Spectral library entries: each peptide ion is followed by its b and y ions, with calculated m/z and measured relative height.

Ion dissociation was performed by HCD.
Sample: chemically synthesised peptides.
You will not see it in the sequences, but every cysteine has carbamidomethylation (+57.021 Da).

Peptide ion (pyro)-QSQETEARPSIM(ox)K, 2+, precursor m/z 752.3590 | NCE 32
mass: 147.113, i: 52, annotation: y1
mass: 199.071, i: 10, annotation: b2
mass: 294.148, i: 79, annotation: y2
mass: 327.130, i: 100, annotation: b3
mass: 407.232, i: 10, annotation: y3
mass: 409.731, i: 8, annotation: y7^2
mass: 456.173, i: 48, annotation: b4
mass: 474.253, i: 8, annotation: y8^2
mass: 524.776, i: 30, annotation: y9^2
mass: 557.220, i: 27, annotation: b5
mass: 589.298, i: 11, annotation: y10^2
mass: 591.317, i: 47, annotation: y5
mass: 653.327, i: 8, annotation: y11^2
mass: 747.418, i: 29, annotation: y6
mass: 818.455, i: 58, annotation: y7
mass: 913.401, i: 87, annotation: b8
mass: 947.498, i: 53, annotation: y8
mass: 1048.546, i: 60, annotation: y9
mass: 1097.486, i: 27, annotation: b10
mass: 1177.588, i: 27, annotation: y10
mass: 1210.570, i: 78, annotation: b11
mass: 1357.605, i: 22, annotation: b12

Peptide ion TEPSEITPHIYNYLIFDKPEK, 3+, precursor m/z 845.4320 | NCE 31
mass: 147.113, i: 13, annotation: y1
mass: 231.098, i: 66, annotation: b2
mass: 251.155, i: 9, annotation: y4^2
mass: 276.155, i: 7, annotation: y2
mass: 373.208, i: 100, annotation: y3
mass: 382.203, i: 21, annotation: y6^2
mass: 415.182, i: 8, annotation: b4
mass: 438.745, i: 10, annotation: y7^2
mass: 501.303, i: 62, annotation: y4
mass: 616.330, i: 17, annotation: y5
mass: 657.309, i: 3, annotation: b6
mass: 715.372, i: 11, annotation: y11^2
mass: 763.398, i: 71, annotation: y6
mass: 771.914, i: 5, annotation: y12^2
mass: 840.443, i: 26, annotation: y13^2
mass: 876.483, i: 57, annotation: y7
mass: 888.970, i: 58, annotation: y14^2
mass: 939.493, i: 17, annotation: y15^2
mass: 989.567, i: 25, annotation: y8
mass: 996.035, i: 15, annotation: y16^2
mass: 1060.557, i: 12, annotation: y17^2
mass: 1104.073, i: 30, annotation: y18^2
mass: 1152.599, i: 65, annotation: y19^2
mass: 1266.673, i: 13, annotation: y10
mass: 1429.736, i: 36, annotation: y11
mass: 1542.820, i: 19, annotation: y12
mass: 1776.932, i: 15, annotation: y14

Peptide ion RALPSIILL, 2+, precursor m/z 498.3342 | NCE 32
mass: 132.102, i: 7, annotation: y1
mass: 245.186, i: 25, annotation: y2
mass: 341.230, i: 2, annotation: b3
mass: 376.245, i: 1, annotation: b7^2
mass: 525.314, i: 16, annotation: b5
mass: 638.398, i: 100, annotation: b6
mass: 751.482, i: 91, annotation: b7
mass: 864.567, i: 12, annotation: b8

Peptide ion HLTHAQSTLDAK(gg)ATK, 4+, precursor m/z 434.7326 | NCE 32
mass: 147.113, i: 37, annotation: y1
mass: 245.132, i: 20, annotation: b4^2
mass: 248.160, i: 46, annotation: y2
mass: 251.150, i: 23, annotation: b2
mass: 280.651, i: 14, annotation: b5^2
mass: 316.690, i: 5, annotation: y5^2
mass: 319.198, i: 69, annotation: y3
mass: 344.680, i: 86, annotation: b6^2
mass: 352.198, i: 8, annotation: b3
mass: 374.203, i: 3, annotation: y6^2
mass: 388.196, i: 36, annotation: b7^2
mass: 438.720, i: 39, annotation: b8^2
mass: 473.244, i: 5, annotation: b12^3
mass: 481.269, i: 7, annotation: y8^2
mass: 489.257, i: 17, annotation: b4
mass: 495.262, i: 8, annotation: b9^2
mass: 552.775, i: 100, annotation: b10^2
mass: 560.294, i: 28, annotation: b5
mass: 561.336, i: 30, annotation: y4
mass: 588.294, i: 19, annotation: b11^2
mass: 632.373, i: 24, annotation: y5
mass: 688.353, i: 21, annotation: b6
mass: 747.400, i: 27, annotation: y6
mass: 775.385, i: 6, annotation: b7
mass: 860.484, i: 5, annotation: y7
mass: 876.432, i: 8, annotation: b8
mass: 961.531, i: 2, annotation: y8
mass: 1104.543, i: 4, annotation: b10

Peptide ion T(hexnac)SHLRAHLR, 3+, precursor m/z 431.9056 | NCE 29
mass: 175.119, i: 100, annotation: y1
mass: 288.203, i: 6, annotation: y2
mass: 383.246, i: 27, annotation: y6^2
mass: 451.775, i: 41, annotation: y7^2
mass: 495.291, i: 33, annotation: y8^2
mass: 496.299, i: 26, annotation: y4

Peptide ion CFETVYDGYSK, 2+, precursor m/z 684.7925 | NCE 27
mass: 147.113, i: 12, annotation: y1
mass: 234.145, i: 17, annotation: y2
mass: 308.106, i: 70, annotation: b2
mass: 397.208, i: 5, annotation: y3
mass: 437.149, i: 52, annotation: b3
mass: 454.230, i: 35, annotation: y4
mass: 538.197, i: 14, annotation: b4
mass: 569.257, i: 23, annotation: y5
mass: 637.265, i: 5, annotation: b5
mass: 732.320, i: 89, annotation: y6
mass: 831.388, i: 45, annotation: y7
mass: 932.436, i: 88, annotation: y8
mass: 972.377, i: 1, annotation: b8
mass: 1061.479, i: 100, annotation: y9
mass: 1208.547, i: 13, annotation: y10

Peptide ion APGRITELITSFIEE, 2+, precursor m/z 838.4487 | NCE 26
mass: 148.060, i: 9, annotation: y1
mass: 277.103, i: 89, annotation: y2
mass: 382.220, i: 6, annotation: b4
mass: 390.187, i: 70, annotation: y3
mass: 419.743, i: 8, annotation: b8^2
mass: 476.285, i: 25, annotation: b9^2
mass: 495.304, i: 8, annotation: b5
mass: 526.809, i: 25, annotation: b10^2
mass: 537.255, i: 28, annotation: y4
mass: 570.325, i: 49, annotation: b11^2
mass: 596.352, i: 11, annotation: b6
mass: 624.288, i: 19, annotation: y5
mass: 643.859, i: 100, annotation: b12^2
mass: 700.401, i: 68, annotation: b13^2
mass: 725.335, i: 34, annotation: y6
mass: 764.922, i: 60, annotation: b14^2
mass: 802.930, i: 4, annotation: y14^2
mass: 951.562, i: 96, annotation: b9
mass: 1052.610, i: 42, annotation: b10
mass: 1139.642, i: 36, annotation: b11
mass: 1286.710, i: 83, annotation: b12
mass: 1399.794, i: 70, annotation: b13
mass: 1528.837, i: 2, annotation: b14

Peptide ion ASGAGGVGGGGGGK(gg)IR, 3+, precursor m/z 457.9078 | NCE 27
mass: 159.076, i: 27, annotation: b2
mass: 175.119, i: 10, annotation: y1
mass: 216.098, i: 9, annotation: b3
mass: 265.674, i: 3, annotation: y3^2
mass: 287.135, i: 6, annotation: b4
mass: 288.203, i: 10, annotation: y2
mass: 294.185, i: 4, annotation: y4^2
mass: 322.696, i: 8, annotation: y5^2
mass: 351.206, i: 11, annotation: y6^2
mass: 379.717, i: 14, annotation: y7^2
mass: 408.228, i: 12, annotation: y8^2
mass: 436.738, i: 47, annotation: y9^2
mass: 486.273, i: 16, annotation: y10^2
mass: 514.783, i: 12, annotation: y11^2
mass: 530.341, i: 3, annotation: y3
mass: 543.294, i: 42, annotation: y12^2
mass: 578.813, i: 11, annotation: y13^2
mass: 587.362, i: 13, annotation: y4
mass: 607.323, i: 28, annotation: y14^2
mass: 644.384, i: 18, annotation: y5
mass: 650.839, i: 12, annotation: y15^2
mass: 701.405, i: 19, annotation: y6
mass: 758.427, i: 24, annotation: y7
mass: 815.448, i: 34, annotation: y8
mass: 872.470, i: 100, annotation: y9
mass: 971.538, i: 6, annotation: y10
mass: 1085.581, i: 3, annotation: y12

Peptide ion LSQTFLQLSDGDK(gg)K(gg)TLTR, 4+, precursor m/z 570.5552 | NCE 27
mass: 175.119, i: 4, annotation: y1
mass: 201.123, i: 7, annotation: b2
mass: 276.167, i: 6, annotation: y2
mass: 329.182, i: 2, annotation: b3
mass: 366.722, i: 1, annotation: y5^2
mass: 389.251, i: 5, annotation: y3
mass: 430.230, i: 6, annotation: b4
mass: 450.232, i: 3, annotation: y10^3
mass: 487.791, i: 8, annotation: y6^2
mass: 487.927, i: 4, annotation: y11^3
mass: 490.298, i: 13, annotation: y4
mass: 530.613, i: 1, annotation: y12^3
mass: 545.304, i: 4, annotation: y7^2
mass: 568.308, i: 2, annotation: y13^3
mass: 573.815, i: 25, annotation: y8^2
mass: 577.298, i: 21, annotation: b5
mass: 631.328, i: 29, annotation: y9^2
mass: 674.844, i: 100, annotation: y10^2
mass: 690.382, i: 11, annotation: b6
mass: 731.386, i: 68, annotation: y11^2
mass: 795.416, i: 13, annotation: y12^2
mass: 818.441, i: 13, annotation: b7
mass: 851.958, i: 5, annotation: y13^2
mass: 925.492, i: 4, annotation: y14^2
mass: 931.525, i: 1, annotation: b8
mass: 974.574, i: 3, annotation: y6
mass: 976.016, i: 6, annotation: y15^2
mass: 1146.623, i: 2, annotation: y8
mass: 1348.682, i: 1, annotation: y10

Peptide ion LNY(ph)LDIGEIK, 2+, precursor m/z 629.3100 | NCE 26
mass: 147.113, i: 21, annotation: y1
mass: 228.134, i: 51, annotation: b2
mass: 260.197, i: 36, annotation: y2
mass: 389.239, i: 5, annotation: y3
mass: 446.261, i: 47, annotation: y4
mass: 471.164, i: 66, annotation: b3
mass: 559.345, i: 46, annotation: y5
mass: 572.768, i: 83, annotation: y9^2
mass: 584.248, i: 16, annotation: b4
mass: 674.372, i: 54, annotation: y6
mass: 699.275, i: 31, annotation: b5
mass: 787.456, i: 60, annotation: y7
mass: 812.359, i: 9, annotation: b6
mass: 869.380, i: 3, annotation: b7
mass: 998.423, i: 16, annotation: b8
mass: 1030.486, i: 100, annotation: y8
mass: 1111.507, i: 5, annotation: b9
mass: 1144.529, i: 44, annotation: y9

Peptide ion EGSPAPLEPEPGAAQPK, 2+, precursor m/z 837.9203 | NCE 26
mass: 244.166, i: 15, annotation: y2
mass: 274.103, i: 5, annotation: b3
mass: 371.156, i: 2, annotation: b4
mass: 372.224, i: 3, annotation: y3
mass: 442.193, i: 25, annotation: b5
mass: 443.261, i: 3, annotation: y4
mass: 447.738, i: 2, annotation: y9^2
mass: 512.259, i: 1, annotation: y10^2
mass: 539.246, i: 2, annotation: b6
mass: 617.327, i: 72, annotation: y12^2
mass: 652.330, i: 8, annotation: b7
mass: 652.846, i: 4, annotation: y13^2
mass: 668.373, i: 24, annotation: y7
mass: 701.372, i: 48, annotation: y14^2
mass: 744.888, i: 9, annotation: y15^2
mass: 781.373, i: 18, annotation: b8
mass: 797.415, i: 2, annotation: y8
mass: 894.468, i: 100, annotation: y9
mass: 1007.468, i: 3, annotation: b10
mass: 1023.511, i: 23, annotation: y10
mass: 1136.595, i: 6, annotation: y11
mass: 1233.647, i: 87, annotation: y12
mass: 1303.616, i: 1, annotation: b14
mass: 1304.684, i: 6, annotation: y13
mass: 1401.737, i: 4, annotation: y14
mass: 1431.675, i: 3, annotation: b15

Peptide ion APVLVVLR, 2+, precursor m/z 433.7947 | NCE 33
mass: 169.097, i: 28, annotation: b2
mass: 175.119, i: 11, annotation: y1
mass: 268.166, i: 11, annotation: b3
mass: 288.203, i: 3, annotation: y2
mass: 381.250, i: 3, annotation: b4
mass: 387.271, i: 16, annotation: y3
mass: 398.276, i: 16, annotation: y7^2
mass: 486.340, i: 45, annotation: y4
mass: 599.424, i: 100, annotation: y5
mass: 698.492, i: 61, annotation: y6
mass: 795.545, i: 9, annotation: y7